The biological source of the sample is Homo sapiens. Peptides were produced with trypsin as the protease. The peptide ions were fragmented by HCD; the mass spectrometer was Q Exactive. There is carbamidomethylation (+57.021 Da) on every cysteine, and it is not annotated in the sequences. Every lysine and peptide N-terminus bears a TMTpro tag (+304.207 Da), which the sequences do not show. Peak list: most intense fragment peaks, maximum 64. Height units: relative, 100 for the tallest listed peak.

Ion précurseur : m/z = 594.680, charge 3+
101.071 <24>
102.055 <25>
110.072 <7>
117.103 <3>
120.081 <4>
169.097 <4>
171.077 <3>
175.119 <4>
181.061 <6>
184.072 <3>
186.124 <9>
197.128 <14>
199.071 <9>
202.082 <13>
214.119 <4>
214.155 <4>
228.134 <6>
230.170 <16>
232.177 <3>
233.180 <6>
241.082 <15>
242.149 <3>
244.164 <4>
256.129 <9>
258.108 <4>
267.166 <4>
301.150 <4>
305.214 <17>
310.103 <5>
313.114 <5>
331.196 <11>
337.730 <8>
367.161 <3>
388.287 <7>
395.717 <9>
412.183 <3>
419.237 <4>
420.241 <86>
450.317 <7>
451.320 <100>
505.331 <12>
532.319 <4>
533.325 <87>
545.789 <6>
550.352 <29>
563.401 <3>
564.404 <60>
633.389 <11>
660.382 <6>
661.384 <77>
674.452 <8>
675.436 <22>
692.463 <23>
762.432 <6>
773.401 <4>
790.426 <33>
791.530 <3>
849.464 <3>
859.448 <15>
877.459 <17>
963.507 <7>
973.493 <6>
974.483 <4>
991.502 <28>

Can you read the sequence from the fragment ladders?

Charge 3+ and m/z 594.680 put the neutral mass of the precursor at 1781.018 Da.

y ladder from the C-terminus, baseline water + proton = 19.018:
y1 451.320: +432.302 = K(+304.21)
y2 564.404: +113.084 = L/I
y3 692.463: +128.059 = Q
y4 791.530: +99.067 = V
Subtract the last y ion from the whole peptide (MH+): 990.50 = an open gap

The b ladder begins at 1.007 (a proton) and is read from the N-terminus:
b1 420.241: +419.234 = D with the terminal +304.21
b2 533.325: +113.084 = L/I
b3 661.384: +128.059 = Q
b4 790.426: +129.042 = E
b5 877.459: +87.033 = S
b6 991.502: +114.043 = N

Calculated mass 1781.018 Da; matched peptide DLQESNVQLK. These steps cannot tell L from I.

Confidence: 99%
Ions assigned: 451.320 y1 | 533.325 b2 | 420.241 b1 | 661.384 b3 | 564.404 y2 | 790.426 b4 | 991.502 b6 | 102.055 immonium E | 101.071 immonium Q | 692.463 y3 | 675.436 y3-17 | 305.214 cleaved tag | 877.459 b5 | 859.448 b5-18 | 202.082 SN internal | 505.331 a2 | 633.389 a3 | 186.124 NV-28 internal | 674.452 y3-18 | 963.507 a6 | 973.493 b6-18 | 228.134 VQ internal | 762.432 a4 | 214.155 LQ-28 internal | 974.483 b6-17 | 258.108 QE internal | 773.401 b4-17 | 214.119 NV internal | 301.150 SNV internal | 791.530 y4 | 849.464 a5 | 242.149 LQ internal | 184.072 SN-18 internal